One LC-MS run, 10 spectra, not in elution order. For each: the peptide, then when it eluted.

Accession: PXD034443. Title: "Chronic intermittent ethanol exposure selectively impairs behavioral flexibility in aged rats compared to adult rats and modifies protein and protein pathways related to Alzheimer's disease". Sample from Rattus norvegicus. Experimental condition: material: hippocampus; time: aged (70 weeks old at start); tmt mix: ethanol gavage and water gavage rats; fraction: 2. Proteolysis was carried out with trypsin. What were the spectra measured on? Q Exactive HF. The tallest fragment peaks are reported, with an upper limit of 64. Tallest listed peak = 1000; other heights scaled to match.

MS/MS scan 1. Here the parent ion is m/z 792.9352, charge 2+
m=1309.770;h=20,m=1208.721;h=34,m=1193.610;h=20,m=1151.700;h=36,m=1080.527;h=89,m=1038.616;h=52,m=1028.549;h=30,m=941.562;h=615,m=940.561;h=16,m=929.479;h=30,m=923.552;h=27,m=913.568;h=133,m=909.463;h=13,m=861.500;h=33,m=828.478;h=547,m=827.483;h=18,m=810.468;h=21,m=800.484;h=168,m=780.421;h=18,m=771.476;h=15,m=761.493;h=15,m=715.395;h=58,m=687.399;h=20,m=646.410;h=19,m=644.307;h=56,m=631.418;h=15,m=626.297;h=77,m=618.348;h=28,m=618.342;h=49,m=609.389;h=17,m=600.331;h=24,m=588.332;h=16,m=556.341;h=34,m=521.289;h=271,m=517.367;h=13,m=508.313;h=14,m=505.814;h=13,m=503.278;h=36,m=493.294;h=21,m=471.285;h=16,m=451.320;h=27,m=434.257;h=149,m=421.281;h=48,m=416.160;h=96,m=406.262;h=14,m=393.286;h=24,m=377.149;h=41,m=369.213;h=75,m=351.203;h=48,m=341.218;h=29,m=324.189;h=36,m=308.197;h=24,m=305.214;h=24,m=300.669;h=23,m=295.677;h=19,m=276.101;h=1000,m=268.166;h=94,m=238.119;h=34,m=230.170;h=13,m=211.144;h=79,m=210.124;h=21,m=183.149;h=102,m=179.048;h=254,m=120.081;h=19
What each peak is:
179.048,y1
276.101,y2
377.149,y3
644.307,y6
434.257,b1
521.289,b2
618.342,b3
715.395,b4
828.478,b5
941.562,b6
1038.616,b7
1151.700,b8
1208.721,b9
1309.770,b10
416.160,y4-18
626.297,y6-18
503.278,b2-18
600.331,b3-18
810.468,b5-18
923.552,b6-18
406.262,a1
493.294,a2
687.399,a4
800.484,a5
913.568,a6
183.149,int PL-28
211.144,int PL
268.166,int PLG
308.197,int PPL
369.213,int PLGT
421.281,int PPLL
631.418,int PPLLPL
305.214,whole tag
Matches:
- (tmtpro)-ESPPLLPLGTPC(cam): secure
RT: 94.7 min

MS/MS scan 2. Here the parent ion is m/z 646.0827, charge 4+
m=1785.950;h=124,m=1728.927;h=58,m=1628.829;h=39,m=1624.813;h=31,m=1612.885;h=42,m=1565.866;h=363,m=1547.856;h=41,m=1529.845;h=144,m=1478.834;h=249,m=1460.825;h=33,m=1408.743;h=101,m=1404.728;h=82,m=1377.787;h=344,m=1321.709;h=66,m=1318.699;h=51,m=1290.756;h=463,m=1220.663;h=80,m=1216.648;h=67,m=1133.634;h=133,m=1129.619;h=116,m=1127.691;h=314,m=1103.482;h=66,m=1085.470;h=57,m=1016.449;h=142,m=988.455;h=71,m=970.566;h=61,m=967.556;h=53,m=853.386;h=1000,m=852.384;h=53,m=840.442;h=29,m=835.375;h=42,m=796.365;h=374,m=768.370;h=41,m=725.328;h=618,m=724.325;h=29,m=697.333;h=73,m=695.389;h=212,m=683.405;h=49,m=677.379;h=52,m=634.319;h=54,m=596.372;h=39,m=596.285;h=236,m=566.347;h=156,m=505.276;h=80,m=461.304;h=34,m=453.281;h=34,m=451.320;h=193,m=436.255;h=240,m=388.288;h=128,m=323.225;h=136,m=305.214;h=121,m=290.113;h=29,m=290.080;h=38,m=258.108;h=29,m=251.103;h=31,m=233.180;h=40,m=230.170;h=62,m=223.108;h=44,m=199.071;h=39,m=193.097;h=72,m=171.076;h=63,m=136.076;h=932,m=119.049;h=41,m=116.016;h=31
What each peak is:
451.320,y1
566.347,y2
695.389,y3
1127.691,y4
1290.756,y5
1377.787,y6
1478.834,y7
1565.866,y8
1728.927,y9
1785.950,y10
436.255,b1
596.285,b2
725.328,b3
796.365,b4
853.386,b5
1016.449,b6
1103.482,b7
677.379,y3-18
1460.825,y7-18
1547.856,y8-18
835.375,b5-18
1085.470,b7-18
697.333,a3
768.370,a4
988.455,a6
223.108,int YS-28
251.103,int YS
258.108,int EAG
290.080,int C(cam)E
596.372,int YK(tmtpro)
683.405,int SYK(tmtpro)
840.442,int YK(tmtpro)ED
136.076,imm Y
305.214,whole tag
Matches:
- (tmtpro)-MC(cam)EAGYSTSYK(tmtpro)EDK(tmtpro): secure
RT: 45.4 min

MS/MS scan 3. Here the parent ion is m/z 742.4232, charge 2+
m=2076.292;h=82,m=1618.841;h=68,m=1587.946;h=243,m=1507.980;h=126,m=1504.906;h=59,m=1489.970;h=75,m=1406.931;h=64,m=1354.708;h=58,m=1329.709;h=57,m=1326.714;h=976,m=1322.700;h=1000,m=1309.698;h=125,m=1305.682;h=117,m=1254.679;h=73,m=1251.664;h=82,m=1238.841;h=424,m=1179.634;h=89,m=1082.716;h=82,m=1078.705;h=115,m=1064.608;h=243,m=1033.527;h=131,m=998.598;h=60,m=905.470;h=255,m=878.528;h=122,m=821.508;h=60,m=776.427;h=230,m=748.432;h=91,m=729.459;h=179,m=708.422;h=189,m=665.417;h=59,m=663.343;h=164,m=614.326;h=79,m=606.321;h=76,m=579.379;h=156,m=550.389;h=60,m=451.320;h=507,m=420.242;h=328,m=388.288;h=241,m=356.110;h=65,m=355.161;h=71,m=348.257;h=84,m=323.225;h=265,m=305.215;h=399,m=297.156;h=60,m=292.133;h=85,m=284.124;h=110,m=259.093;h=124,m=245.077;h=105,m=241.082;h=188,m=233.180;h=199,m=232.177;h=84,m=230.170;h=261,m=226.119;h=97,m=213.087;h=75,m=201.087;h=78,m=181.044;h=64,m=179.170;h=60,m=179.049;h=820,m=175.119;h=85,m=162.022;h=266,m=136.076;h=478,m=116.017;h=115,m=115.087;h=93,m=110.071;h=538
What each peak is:
451.320,y1
579.379,y2
708.422,y3
821.508,y4
878.528,y5
1064.608,y6
420.242,b1
606.321,b2
663.343,b3
776.427,b4
905.470,b5
1033.527,b6
748.432,a4
305.215,whole tag
Matches:
- (tmtpro)-DWGIEQK(tmtpro): secure
RT: 56.8 min

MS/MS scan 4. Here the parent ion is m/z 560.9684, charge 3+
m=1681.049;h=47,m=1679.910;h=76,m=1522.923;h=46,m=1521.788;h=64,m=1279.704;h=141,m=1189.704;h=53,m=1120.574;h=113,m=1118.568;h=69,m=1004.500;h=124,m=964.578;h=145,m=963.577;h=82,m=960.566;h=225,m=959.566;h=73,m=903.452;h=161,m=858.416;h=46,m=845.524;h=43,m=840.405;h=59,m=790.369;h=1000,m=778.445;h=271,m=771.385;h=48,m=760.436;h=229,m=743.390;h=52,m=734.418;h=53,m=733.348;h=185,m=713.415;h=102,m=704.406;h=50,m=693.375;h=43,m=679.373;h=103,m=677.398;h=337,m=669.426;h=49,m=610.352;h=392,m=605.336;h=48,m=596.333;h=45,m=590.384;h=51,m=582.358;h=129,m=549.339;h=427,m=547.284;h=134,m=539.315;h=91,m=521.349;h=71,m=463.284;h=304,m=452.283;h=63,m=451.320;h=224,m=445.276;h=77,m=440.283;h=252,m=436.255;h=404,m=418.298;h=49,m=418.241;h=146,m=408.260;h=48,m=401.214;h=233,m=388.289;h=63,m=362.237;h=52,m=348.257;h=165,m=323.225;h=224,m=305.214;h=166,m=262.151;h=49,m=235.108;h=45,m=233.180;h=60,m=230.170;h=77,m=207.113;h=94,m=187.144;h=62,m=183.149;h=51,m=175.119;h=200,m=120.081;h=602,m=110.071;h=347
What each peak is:
175.119,y1
262.151,y2
418.241,y4
547.284,y5
733.348,y7
790.369,y8
903.452,y9
1004.500,y10
436.255,b1
549.339,b2
677.398,b3
778.445,b4
401.214,y4-17
760.436,b4-18
408.260,a1
521.349,a2
305.214,whole tag
Matches:
- (tmtpro)-MLQTLGGEEGVSR: secure
RT: 60.8 min

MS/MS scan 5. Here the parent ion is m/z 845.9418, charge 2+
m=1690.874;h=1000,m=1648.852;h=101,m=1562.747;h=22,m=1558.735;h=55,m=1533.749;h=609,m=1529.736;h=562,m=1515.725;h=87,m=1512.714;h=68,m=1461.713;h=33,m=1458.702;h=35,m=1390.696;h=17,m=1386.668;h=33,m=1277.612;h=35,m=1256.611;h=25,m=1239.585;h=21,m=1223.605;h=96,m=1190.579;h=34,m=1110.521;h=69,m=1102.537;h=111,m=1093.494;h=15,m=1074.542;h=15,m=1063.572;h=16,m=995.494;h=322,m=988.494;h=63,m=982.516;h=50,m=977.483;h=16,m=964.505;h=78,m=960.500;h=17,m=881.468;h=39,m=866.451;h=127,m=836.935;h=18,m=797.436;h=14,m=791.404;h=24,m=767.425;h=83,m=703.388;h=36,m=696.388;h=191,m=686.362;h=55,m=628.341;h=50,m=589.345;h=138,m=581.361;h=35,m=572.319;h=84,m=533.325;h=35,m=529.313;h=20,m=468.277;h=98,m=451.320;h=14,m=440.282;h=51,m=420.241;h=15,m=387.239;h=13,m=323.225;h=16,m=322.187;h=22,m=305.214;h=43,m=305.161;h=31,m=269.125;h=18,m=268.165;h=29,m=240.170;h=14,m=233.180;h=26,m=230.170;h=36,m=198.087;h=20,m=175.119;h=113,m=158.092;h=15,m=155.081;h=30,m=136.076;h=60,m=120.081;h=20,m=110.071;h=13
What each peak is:
175.119,y1
322.187,y2
589.345,y5
703.388,y6
866.451,y7
995.494,y8
1110.521,y9
1223.605,y10
468.277,b1
581.361,b2
696.388,b3
988.494,b5
1102.537,b6
1256.611,b8
158.092,y1-17
305.161,y2-17
572.319,y5-17
686.362,y6-17
977.483,y8-18
1093.494,y9-17
1239.585,b8-17
440.282,a1
960.500,a5
1074.542,a6
836.935,p-18^2+
1690.874,p
268.165,int PGI
269.125,int NPG
120.081,imm F
136.076,imm Y
305.214,whole tag
Matches:
- (tmtpro)-YLDEYNPGIFR: secure
RT: 77.7 min

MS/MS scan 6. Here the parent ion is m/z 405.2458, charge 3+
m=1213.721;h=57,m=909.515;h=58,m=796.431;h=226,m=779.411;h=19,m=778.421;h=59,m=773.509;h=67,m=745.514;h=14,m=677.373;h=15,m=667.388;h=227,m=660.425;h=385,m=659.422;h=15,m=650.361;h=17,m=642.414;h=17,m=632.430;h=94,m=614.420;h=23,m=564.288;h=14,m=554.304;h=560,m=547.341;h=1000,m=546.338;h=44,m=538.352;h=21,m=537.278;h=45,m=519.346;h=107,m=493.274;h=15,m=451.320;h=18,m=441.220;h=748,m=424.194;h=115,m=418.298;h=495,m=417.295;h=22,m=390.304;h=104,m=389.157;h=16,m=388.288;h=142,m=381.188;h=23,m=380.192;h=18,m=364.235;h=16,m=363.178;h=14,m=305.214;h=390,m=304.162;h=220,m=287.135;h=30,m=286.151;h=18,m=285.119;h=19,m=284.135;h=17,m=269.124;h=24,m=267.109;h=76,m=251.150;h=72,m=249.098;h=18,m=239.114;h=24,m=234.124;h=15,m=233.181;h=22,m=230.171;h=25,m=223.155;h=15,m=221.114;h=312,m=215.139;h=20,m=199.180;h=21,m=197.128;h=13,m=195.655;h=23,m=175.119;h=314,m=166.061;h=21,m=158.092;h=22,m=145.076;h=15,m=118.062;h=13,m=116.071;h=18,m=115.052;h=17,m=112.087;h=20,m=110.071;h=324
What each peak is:
175.119,y1
304.162,y2
441.220,y3
221.114,y3^2+
554.304,y4
667.388,y5
796.431,y6
418.298,b1
547.341,b2
660.425,b3
773.509,b4
158.092,y1-17
286.151,y2-18
287.135,y2-17
424.194,y3-17
537.278,y4-17
650.361,y5-17
778.421,y6-18
779.411,y6-17
642.414,b3-18
390.304,a1
519.346,a2
632.430,a3
745.514,a4
1213.721,p
223.155,int LH-28
239.114,int HE-28
249.098,int HE-18
251.150,int LH
267.109,int HE
364.235,int LLH
380.192,int LHE
493.274,int ELLH
110.071,imm H
112.087,imm R-17
305.214,whole tag
Matches:
- (tmtpro)-LELLHER: secure
RT: 47.2 min

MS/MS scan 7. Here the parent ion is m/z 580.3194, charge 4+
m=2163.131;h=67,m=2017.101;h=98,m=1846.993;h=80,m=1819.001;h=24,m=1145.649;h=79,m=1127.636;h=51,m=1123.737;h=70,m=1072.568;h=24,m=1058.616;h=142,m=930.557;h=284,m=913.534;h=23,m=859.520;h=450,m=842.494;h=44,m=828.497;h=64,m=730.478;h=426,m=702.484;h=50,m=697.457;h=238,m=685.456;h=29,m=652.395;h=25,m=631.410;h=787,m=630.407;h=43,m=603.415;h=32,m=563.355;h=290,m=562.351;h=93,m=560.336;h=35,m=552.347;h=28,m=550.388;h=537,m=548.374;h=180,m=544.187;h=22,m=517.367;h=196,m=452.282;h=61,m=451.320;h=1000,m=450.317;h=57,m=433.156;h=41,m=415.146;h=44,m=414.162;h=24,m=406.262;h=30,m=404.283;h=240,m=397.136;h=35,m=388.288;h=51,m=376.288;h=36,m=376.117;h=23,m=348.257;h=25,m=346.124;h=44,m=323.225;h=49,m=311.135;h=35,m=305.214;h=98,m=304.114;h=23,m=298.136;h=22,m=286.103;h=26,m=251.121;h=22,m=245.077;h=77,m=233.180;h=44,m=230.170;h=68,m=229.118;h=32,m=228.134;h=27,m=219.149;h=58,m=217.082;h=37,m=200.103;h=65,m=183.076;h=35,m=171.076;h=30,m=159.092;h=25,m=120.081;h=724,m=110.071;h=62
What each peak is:
451.320,y1
550.388,y2
697.457,y3
828.497,y4
1072.568,y6
404.283,b1
517.367,b2
631.410,b3
730.478,b4
859.520,b5
930.557,b6
1058.616,b7
1145.649,b8
842.494,b5-17
913.534,b6-17
1127.636,b8-18
376.288,a1
603.415,a3
702.484,a4
200.103,int AQ
217.082,int TD
228.134,int LN
229.118,int VE
245.077,int DE
286.103,int STD-18
304.114,int STD
346.124,int TDE
376.117,int DEM
433.156,int STDE
120.081,imm F
305.214,whole tag
Matches:
- (tmtpro)-VLNVEAQSTDEMFVK(tmtpro): secure
RT: 83.0 min

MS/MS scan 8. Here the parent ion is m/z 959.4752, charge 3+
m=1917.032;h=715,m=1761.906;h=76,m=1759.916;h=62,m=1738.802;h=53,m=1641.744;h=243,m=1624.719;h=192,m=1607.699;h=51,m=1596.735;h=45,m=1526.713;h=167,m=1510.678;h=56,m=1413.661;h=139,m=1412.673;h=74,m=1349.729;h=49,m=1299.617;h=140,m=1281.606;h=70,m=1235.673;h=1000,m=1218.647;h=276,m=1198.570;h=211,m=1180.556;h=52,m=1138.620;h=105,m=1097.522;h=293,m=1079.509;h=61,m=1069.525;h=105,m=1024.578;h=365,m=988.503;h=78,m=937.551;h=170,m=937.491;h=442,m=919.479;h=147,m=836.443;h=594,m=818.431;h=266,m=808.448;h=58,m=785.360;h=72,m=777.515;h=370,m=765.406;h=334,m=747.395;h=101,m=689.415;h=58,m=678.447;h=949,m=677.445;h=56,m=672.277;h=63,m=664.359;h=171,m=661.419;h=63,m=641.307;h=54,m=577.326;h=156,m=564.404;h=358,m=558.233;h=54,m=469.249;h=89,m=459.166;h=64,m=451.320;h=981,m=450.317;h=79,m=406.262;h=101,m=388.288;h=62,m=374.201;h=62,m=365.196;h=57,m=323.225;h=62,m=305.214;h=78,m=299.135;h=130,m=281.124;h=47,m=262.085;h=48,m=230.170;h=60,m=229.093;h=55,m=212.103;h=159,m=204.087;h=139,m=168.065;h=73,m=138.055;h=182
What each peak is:
451.320,y1
564.404,y2
678.447,y3
777.515,y4
937.551,y5
1024.578,y6
1138.620,y7
1235.673,y8
1349.729,y9
406.262,b1
577.326,b3
664.359,b4
765.406,b5
836.443,b6
937.491,b7
1097.522,b8
1198.570,b9
1299.617,b10
1413.661,b11
1641.744,b13
1738.802,b14
661.419,y3-17
1218.647,y8-17
747.395,b5-18
818.431,b6-18
919.479,b7-18
1079.509,b8-18
1180.556,b9-18
1281.606,b10-18
1510.678,b12-17
1624.719,b13-17
808.448,a6
1069.525,a8
212.103,int NP
229.093,int NN
262.085,int TC(cam)
281.124,int PNS-18
299.135,int PNS
459.166,int PNSC(cam)
558.233,int PNSC(cam)V
672.277,int PNSC(cam)VN
305.214,whole tag
Matches:
- (tmtpro)-TGNSTATC(cam)TTNNNPNSC(cam)VNIK(tmtpro): secure
RT: 43.0 min

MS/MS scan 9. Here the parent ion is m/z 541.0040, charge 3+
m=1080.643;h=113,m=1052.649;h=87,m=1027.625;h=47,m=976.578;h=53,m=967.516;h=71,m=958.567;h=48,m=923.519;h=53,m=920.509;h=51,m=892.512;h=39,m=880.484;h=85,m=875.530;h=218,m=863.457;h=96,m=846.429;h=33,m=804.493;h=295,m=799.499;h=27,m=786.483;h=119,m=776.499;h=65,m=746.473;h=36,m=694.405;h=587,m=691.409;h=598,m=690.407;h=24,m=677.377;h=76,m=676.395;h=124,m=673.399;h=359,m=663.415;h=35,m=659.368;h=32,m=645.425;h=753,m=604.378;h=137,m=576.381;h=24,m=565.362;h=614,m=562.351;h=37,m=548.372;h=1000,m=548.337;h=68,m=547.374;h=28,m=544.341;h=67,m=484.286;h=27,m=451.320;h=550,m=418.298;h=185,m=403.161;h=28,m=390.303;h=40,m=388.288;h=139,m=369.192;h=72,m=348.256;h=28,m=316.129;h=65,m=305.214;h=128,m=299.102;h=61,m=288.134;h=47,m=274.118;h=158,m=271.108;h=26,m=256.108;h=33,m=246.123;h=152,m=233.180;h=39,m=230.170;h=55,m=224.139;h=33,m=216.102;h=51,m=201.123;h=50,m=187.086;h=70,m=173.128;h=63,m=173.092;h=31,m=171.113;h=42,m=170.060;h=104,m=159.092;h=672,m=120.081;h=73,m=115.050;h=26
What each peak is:
451.320,y1
548.372,y2
645.425,y3
746.473,y4
418.298,b1
604.378,b2
691.409,b3
804.493,b4
875.530,b5
976.578,b6
799.499,y5-18
673.399,b3-18
786.483,b4-18
958.567,b6-18
390.303,a1
576.381,a2
663.415,a3
776.499,a4
173.092,int AT
173.128,int SL-28
201.123,int SL
246.123,int WS-28
256.108,int WS-18
274.118,int WS
159.092,imm W
305.214,whole tag
Matches:
- (tmtpro)-LWSLATPPK(tmtpro): secure
RT: 81.5 min

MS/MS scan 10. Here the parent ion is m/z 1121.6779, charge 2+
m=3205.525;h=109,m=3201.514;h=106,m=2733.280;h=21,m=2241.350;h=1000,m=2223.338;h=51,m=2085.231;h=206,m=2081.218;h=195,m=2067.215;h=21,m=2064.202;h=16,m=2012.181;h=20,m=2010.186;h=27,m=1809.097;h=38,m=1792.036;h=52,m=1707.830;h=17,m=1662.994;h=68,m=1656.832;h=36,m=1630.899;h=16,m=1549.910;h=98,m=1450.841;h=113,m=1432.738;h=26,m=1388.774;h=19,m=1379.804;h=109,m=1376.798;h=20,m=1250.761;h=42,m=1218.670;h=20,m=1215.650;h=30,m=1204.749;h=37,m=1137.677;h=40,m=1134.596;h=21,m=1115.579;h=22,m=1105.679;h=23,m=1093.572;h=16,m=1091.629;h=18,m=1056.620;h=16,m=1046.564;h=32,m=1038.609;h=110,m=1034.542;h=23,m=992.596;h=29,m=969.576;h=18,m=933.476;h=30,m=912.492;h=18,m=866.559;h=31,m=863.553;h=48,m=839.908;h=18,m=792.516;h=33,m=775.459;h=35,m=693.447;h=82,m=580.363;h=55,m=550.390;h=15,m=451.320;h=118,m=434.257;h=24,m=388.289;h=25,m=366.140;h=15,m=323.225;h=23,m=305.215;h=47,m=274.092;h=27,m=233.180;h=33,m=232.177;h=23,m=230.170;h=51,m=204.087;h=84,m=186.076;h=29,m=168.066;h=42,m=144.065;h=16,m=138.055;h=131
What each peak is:
451.320,y1
580.363,y2
693.447,y3
792.516,y4
863.553,y5
992.596,y6
1105.679,y7
1204.749,y8
1376.798,y10
1809.097,y11
434.257,b1
866.559,b2
1038.609,b4
1137.677,b5
1250.761,b6
1379.804,b7
1450.841,b8
1549.910,b9
775.459,b9^2+
1662.994,b10
1792.036,b11
305.215,whole tag
Matches:
- (tmtpro)-EK(tmtpro)GDVLEAVLEK(tmtpro): secure
RT: 76.9 min